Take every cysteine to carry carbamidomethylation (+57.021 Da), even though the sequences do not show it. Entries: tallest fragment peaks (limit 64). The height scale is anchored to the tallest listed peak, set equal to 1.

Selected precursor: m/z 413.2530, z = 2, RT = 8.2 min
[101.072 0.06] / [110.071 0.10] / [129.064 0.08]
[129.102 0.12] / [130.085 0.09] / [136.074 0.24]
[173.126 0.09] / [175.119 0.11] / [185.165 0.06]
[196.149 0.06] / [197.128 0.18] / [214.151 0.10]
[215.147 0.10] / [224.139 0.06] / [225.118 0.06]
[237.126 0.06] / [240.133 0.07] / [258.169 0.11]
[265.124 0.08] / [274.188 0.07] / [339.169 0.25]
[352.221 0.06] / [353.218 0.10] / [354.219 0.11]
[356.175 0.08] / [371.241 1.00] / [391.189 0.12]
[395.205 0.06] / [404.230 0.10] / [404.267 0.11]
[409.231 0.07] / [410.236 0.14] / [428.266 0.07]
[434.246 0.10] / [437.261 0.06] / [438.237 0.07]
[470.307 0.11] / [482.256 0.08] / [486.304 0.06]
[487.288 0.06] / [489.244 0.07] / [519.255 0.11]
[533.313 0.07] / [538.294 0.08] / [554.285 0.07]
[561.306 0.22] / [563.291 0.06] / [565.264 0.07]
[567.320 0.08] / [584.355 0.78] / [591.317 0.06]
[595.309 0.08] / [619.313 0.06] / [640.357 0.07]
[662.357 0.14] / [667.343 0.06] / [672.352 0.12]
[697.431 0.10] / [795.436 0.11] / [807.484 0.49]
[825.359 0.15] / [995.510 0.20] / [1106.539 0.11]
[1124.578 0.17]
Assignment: QINVPVR [tentative]; or QLNVPVR [tentative]
Precursor neutral mass: 824.491 Da
Fragment annotation under the best match:
m/z 101.072: a1
m/z 175.119: y1
m/z 214.151: a2
m/z 224.139: b2-H2O
m/z 274.188: y2
m/z 339.169: b3-NH3
m/z 354.219: y3-NH3
m/z 371.241: y3
m/z 438.237: b4-NH3
m/z 470.307: y4
m/z 567.320: y5-NH3
m/z 584.355: y5
m/z 697.431: y6

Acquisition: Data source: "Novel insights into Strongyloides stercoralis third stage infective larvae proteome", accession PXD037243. The analysed material came from Strongyloides stercoralis. 10,000 iL3 lysed in RapiGest/TEAB with sonication; reduced (TCEP), alkylated (iodoacetamide), trypsin-digested, C18 cleanup. Micro-LC (Halo C18) and nano-LC (PepMap C18) with TripleTOF 5600+ DDA; searched with ProteinPilot/Mascot against S. stercoralis UniProt. Sample conditions: material: infective third-stage larvae (iL3); time: 3 days agar plate culture; extract: RapiGest SF in TEAB lysate, tryptic digest. Protein digestion was performed with trypsin. Instrument | TripleTOF 5600.